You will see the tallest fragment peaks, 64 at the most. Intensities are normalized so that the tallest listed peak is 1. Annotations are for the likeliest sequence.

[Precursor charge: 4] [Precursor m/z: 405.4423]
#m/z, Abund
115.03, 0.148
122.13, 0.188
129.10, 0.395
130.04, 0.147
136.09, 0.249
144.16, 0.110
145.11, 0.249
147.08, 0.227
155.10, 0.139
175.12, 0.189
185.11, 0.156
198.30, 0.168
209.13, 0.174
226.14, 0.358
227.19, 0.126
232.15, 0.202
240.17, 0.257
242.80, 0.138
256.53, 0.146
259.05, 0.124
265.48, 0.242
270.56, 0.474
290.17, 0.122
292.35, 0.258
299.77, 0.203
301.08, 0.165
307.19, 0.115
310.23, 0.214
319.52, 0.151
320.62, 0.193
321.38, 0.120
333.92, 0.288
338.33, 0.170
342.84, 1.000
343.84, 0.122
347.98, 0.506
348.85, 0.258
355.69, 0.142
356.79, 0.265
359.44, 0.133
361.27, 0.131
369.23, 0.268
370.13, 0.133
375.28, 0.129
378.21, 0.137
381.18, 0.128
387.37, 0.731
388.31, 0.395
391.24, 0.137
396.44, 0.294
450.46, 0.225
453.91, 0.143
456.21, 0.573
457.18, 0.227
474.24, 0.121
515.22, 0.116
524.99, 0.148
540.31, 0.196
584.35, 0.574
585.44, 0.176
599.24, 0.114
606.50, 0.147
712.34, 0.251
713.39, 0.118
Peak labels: 175.12 y1, 232.15 y2, 369.23 y3, 456.21 y4, 584.35 y5, 270.56 y7^3+, 310.23 b3, 155.10 b2-H2O, 599.24 b6-H3PO4, 145.11 a2, 356.79 b7-H3PO4^2+ or y6^2+, 712.34 y6 or b7-H3PO4, 381.18 precursor-H3PO4^4+, 136.09 imm(Y), 457.18 y4 isotope, 585.44 y5 isotope
Peptide: TAHYGS[Phospho]LPQKSHGR
Est. probability: 0.85
Next best: T[Phospho]AHYGSLPQKSHGR - 0.15
The peaks do not settle the modification site.
Modified residues: phosphorylation on S6
Monoisotopic mass: 1617.7413 Da
Mass error: -0.7 ppm
Intensity explained: 29%
Source protein: Myelin basic protein (MBP, P02686)
Organism: Homo sapiens
Precursor neutral mass: 1617.740 Da

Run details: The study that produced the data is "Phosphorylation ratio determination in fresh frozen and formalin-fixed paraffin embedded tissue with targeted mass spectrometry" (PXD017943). Organism of origin: Homo sapiens. Recorded for this sample: material: formalin-fixed paraffin-embedded brain tissue; clinical group: normal brain. Acquisition was done on Orbitrap Fusion Lumos. MS2 resolution: low (0.5 m/z tolerance).